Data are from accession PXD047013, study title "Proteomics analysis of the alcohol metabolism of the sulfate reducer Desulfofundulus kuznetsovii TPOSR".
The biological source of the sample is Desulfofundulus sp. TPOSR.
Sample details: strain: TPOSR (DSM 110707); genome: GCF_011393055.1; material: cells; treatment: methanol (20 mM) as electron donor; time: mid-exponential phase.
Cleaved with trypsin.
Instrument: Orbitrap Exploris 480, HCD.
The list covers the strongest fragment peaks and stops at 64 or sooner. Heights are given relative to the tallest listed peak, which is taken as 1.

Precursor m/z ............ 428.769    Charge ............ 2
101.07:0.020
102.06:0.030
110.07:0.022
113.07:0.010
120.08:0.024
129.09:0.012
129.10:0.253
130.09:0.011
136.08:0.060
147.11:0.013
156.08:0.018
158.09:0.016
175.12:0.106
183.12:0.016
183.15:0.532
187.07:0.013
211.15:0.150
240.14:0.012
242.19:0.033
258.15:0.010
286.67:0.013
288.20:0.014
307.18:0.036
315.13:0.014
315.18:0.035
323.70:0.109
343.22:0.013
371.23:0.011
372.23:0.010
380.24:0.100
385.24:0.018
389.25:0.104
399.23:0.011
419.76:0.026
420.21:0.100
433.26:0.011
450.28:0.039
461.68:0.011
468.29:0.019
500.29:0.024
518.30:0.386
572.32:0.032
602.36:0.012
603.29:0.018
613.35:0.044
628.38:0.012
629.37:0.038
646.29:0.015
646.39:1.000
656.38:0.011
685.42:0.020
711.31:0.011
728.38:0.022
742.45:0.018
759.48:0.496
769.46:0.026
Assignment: PLKETIR
Match probability: 99%
Lower-ranked matches: none in contention
Theoretical neutral mass: 855.5178 Da; Bonds covered: 6 of 6; Observed mass: 855.523 Da; Specificity: one end was not made by the enzyme; Order taken from the database: none
Identified fragments: {"646.39": "y5", "183.15": "a2", "759.48": "y6", "518.30": "y4", "211.15": "b2", "323.70": "y5^2", "175.12": "y1", "389.25": "y3", "380.24": "y6^2", "629.37": "y5-17", "315.18": "y5-17^2", "242.19": "internal-LK", "102.06": "Imm-E", "419.76": "precursor-18^2", "500.29": "y4-18", "468.29": "b4", "742.45": "y6-17", "158.09": "y1-17", "288.20": "y2", "628.38": "y5-18", "240.14": "internal-KE-18", "371.23": "internal-LKE", "372.23": "y3-17", "258.15": "internal-KE"}